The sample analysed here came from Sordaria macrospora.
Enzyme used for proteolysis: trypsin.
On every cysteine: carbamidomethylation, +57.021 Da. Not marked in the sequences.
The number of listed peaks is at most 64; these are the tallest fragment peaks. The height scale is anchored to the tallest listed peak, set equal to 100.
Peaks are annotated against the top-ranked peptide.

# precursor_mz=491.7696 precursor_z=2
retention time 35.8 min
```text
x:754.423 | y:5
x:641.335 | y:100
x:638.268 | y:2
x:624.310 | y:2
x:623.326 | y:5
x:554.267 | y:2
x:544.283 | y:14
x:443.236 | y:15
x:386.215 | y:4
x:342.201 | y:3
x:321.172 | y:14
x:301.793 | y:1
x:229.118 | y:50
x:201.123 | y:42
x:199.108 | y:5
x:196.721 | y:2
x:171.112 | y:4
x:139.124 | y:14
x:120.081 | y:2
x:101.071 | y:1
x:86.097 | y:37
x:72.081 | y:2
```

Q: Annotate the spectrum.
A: y4 386.215, y5 +G 443.236, y6 +T 544.283, y7 +P 641.335, y7++ 321.172, y8 +I 754.423, b2 +DI 229.118, b3 +I 342.201, y7-H2O 623.326, y7-NH3 624.310, a2 201.123, int. PT-CO 171.112, int. PT 199.108, imm L/I 86.097

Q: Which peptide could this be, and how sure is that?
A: DIIPTGPGGR
Probability correct: 99%

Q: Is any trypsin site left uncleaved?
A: Count: 0.